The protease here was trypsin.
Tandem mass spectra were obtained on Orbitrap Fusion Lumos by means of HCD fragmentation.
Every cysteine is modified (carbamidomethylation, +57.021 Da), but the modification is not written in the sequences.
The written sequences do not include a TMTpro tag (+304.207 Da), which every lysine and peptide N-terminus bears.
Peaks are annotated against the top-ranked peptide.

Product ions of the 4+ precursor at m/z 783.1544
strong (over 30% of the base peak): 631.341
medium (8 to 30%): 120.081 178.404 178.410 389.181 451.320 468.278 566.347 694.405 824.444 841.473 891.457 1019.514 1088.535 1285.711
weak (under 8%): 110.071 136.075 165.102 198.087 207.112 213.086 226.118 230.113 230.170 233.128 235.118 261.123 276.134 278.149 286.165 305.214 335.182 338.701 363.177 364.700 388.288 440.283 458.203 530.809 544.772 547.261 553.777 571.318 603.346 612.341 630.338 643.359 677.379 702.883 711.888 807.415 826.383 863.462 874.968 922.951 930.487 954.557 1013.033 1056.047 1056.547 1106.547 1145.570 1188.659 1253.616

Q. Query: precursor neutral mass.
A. Applying (m/z − 1.00728) × 4 yields 3128.588 Da.

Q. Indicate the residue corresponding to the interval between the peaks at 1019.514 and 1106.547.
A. The spacing comes out at 87.033. That corresponds to serine (S), residue mass 87.032.

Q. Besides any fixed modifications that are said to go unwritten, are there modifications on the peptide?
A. No.

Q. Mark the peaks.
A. y1 +K 451.320 | y2 +D 566.347 | y3 +Q 694.405 | y4 +F 841.473 | y5 +L 954.557 | y7 +SF 1188.659 | y8 +P 1285.711 | y8++ 643.359 | y9++ +H 711.888 | y11++ +PQ 824.444 | y12++ +T 874.968 | y15++ +SFQ 1056.047 | b1 +Y 468.278 | b2 +Y 631.341 | b4 +PY 891.457 | b5 +Q 1019.514 | b6 +S 1106.547 | b7 +F 1253.616 | b12++ 922.951 | b15++ +PSF 1088.535 | y3-NH3 677.379 | y3-H2O++ 338.701 | y9-H2O++ 702.883 | y13-NH3++ 930.487 | a1 440.283 | a2 603.346 | a4 863.462 | int. PQ 226.118 | int. QT 230.113 | int. YP-CO 233.128 | int. HP 235.118 | int. YP 261.123 | int. FQ 276.134 | int. PQH 363.177 | int. PYQ 389.181 | int. PQHPS 547.261 | imm H 110.071 | imm F 120.081 | imm Y 136.075 | cleaved tag 305.214 | y15++ iso1 1056.547

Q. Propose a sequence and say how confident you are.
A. YYPYQSFQTPQHPSFLFQDK
Match confidence: very high, 99%

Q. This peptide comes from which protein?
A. Galectin-3-binding protein (LGALS3BP, Q08380), residues 455 to 474.

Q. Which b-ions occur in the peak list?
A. b1, b2, b4, b5, b6, b7, b12 and b15.

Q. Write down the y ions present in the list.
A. y1, y2, y3, y4, y5, y7, y8, y9, y11, y12 and y15.

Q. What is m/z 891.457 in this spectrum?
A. m/z 891.457 is assigned as b4, that is, the first 4 residues (YYPY), charge 1+.